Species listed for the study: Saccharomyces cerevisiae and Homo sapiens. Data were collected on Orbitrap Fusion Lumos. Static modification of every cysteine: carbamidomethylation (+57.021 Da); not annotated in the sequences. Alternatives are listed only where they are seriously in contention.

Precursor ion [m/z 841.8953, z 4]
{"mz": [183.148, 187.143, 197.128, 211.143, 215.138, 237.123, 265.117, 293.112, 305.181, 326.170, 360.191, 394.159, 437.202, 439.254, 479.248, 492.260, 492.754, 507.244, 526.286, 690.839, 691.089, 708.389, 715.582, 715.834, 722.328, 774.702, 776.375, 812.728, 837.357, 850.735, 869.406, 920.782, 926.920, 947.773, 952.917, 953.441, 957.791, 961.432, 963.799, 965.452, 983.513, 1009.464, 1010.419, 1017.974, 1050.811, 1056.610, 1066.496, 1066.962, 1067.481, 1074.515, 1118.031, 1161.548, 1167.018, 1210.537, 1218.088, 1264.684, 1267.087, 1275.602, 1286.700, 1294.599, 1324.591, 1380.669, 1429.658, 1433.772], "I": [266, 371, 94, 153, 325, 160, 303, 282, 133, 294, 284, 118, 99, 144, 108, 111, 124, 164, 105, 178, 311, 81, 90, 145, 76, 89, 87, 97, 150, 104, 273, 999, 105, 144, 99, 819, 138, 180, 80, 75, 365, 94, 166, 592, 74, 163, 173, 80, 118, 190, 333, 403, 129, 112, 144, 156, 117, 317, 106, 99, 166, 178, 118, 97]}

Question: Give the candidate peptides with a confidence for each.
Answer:
1) LTYEPIDLSSILS(ph)DGEEKEVTKDTSNDSAK, almost certain, 99%

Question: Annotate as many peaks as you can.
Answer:
* 305.181 = y3 +SAK
* 722.328 = y7
* 837.357 = y8 +D
* 965.452 = y9 +K
* 1066.496 = y10 +T
* 1294.599 = y12 +EV
* 776.375 = y14^2+ +EK
* 869.406 = y16^2+ +GE
* 926.920 = y17^2+ +D
* 1010.419 = y18^2+ +S(ph)
* 1066.962 = y19^2+ +L
* 1167.018 = y21^2+ +SI
* 1210.537 = y22^2+ +S
* 1267.087 = y23^2+ +L
* 1324.591 = y24^2+ +D
* 1429.658 = y26^2+ +PI
* 953.441 = y26^3+
* 1050.811 = y28^3+ +YE
* 215.138 = b2 +LT
* 507.244 = b4 +YE
* 961.432 = y18-H3PO4^2+
* 1017.974 = y19-H3PO4^2+
* 1074.515 = y20-H3PO4^2+
* 1118.031 = y21-H3PO4^2+
* 1161.548 = y22-H3PO4^2+
* 1218.088 = y23-H3PO4^2+
* 1275.602 = y24-H3PO4^2+
* 1380.669 = y26-H3PO4^2+
* 197.128 = b2-H2O
* 360.191 = b3-H2O
* 187.143 = a2
* 479.248 = a4
* 183.148 = internal PI-CO
* 211.143 = internal PI
* 237.123 = internal TY-CO
* 265.117 = internal TY
* 293.112 = internal YE
* 326.170 = internal PID
* 394.159 = internal TYE
* 439.254 = internal PIDL
* 526.286 = internal PIDLS
* 1067.481 = y19^2+ isotope

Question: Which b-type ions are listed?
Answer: b2 and b4.

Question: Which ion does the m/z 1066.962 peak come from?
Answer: mz=1066.962; ion=y19^2+; description=the last 19 residues (LSDGEEKEVTKDTSNDSAK), charge 2+

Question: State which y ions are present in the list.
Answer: y3, y7, y8, y9, y10, y12, y14, y16, y17, y18, y19, y21, y22, y23, y24, y26 and y28.